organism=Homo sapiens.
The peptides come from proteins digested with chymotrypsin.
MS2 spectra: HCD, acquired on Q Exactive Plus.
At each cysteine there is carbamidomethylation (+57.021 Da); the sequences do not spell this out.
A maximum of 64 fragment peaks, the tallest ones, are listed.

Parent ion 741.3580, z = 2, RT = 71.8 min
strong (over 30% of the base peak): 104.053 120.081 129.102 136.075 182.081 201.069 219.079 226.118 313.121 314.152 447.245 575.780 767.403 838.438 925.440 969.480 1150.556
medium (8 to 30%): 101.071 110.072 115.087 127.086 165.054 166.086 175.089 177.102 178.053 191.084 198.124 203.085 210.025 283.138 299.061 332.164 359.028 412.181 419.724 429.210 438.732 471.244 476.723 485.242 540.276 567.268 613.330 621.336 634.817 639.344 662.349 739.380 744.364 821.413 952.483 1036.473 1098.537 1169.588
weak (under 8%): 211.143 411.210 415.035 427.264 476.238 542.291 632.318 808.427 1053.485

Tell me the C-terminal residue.
Tyrosine, written Y.

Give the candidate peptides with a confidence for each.
#1 MSLPQGEKVQAMY, probability 99%

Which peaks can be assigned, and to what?
182.081 y1
313.121 y2
739.380 y6
925.440 y8
1053.485 y9
1150.556 y10
575.780 y10 2+
632.318 y11 2+
219.079 b2
332.164 b3
429.210 b4
1169.588 b11
1036.473 y9-NH3
567.268 y10-NH3 2+
201.069 b2-H2O
314.152 b3-H2O
411.210 b4-H2O
952.483 b9-H2O
191.084 a2
175.089 int(AM-CO)
198.124 int(PQ-CO)
203.085 int(AM)
211.143 int(LP)
226.118 int(PQ)
283.138 int(PQG)
412.181 int(PQGE)
427.264 int(KVQA)
540.276 int(PQGEK)
639.344 int(PQGEKV)
101.071 Imm-Q
104.053 Imm-M
136.075 Imm-Y

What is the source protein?
Glutamine synthetase (GLUL, P15104), residues 18 to 30.

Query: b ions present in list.
b2, b3, b4 and b11.